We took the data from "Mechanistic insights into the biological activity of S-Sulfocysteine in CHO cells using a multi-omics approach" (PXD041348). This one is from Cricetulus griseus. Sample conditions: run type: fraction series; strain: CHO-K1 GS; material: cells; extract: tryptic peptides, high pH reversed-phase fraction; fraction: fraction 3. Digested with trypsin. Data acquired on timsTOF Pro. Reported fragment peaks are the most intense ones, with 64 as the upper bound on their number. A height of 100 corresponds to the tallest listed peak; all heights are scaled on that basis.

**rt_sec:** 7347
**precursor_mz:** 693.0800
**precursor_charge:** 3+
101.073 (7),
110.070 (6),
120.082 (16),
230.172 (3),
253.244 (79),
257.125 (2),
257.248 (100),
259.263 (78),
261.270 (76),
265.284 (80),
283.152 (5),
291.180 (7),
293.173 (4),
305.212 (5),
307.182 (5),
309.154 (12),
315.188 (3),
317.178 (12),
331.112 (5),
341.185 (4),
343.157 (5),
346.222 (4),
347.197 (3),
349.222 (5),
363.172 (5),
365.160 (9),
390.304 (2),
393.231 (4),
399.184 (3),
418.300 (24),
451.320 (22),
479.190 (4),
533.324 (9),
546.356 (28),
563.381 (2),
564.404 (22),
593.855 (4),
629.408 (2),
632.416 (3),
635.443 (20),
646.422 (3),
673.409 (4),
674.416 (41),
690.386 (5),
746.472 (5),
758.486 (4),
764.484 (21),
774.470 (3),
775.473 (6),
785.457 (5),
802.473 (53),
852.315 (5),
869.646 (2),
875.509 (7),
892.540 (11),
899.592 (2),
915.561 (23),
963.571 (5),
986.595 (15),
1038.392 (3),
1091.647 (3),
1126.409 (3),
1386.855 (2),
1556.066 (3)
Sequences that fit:
#1 [+304.2071]-LQQQLAQAQEALK[+304.2071] | firm
Elemental formula: C79[13C]14H159N21[15N]4O27 | Share of listed intensity explained: 34% | Bond coverage: 12 of 12 | Residues the ladder does not order: none
Fragment annotation:
305.212: tag ion
390.304: a1
418.300: b1
451.320: y1
546.356: b2
564.404: y2
635.443: y3
646.422: a3
674.416: b3
746.472: y4-H2O
764.484: y4
785.457: b4-NH3
802.473: b4
875.509: y5-NH3
892.540: y5
915.561: b5
963.571: y6
986.595: b6
1091.647: y7